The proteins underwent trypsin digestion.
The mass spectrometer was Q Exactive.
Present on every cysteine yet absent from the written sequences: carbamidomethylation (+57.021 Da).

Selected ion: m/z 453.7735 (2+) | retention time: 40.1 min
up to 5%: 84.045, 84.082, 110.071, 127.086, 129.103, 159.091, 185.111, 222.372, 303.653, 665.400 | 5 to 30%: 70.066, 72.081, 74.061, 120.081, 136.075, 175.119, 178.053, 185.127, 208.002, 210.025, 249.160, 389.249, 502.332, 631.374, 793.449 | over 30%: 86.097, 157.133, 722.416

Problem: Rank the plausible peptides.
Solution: LAGYLTLR
Confidence: almost certain

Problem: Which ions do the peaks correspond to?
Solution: 86.097: immonium L/I; 722.416: y6; 157.133: a2; 793.449: y7; 185.127: b2; 502.332: y4; 136.075: immonium Y; 389.249: y3; 175.119: y1; 74.061: immonium T; 665.400: y5

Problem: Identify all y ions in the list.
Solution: y1, y3, y4, y5, y6 and y7.

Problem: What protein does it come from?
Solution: Non-ribosomal peptide synthetase (RAM_32020, A0A9R0P1Z2), residues 939 to 946.

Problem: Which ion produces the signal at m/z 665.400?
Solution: m/z 665.400 corresponds to y5, i.e. the last 5 residues (YLTLR), charge 1+.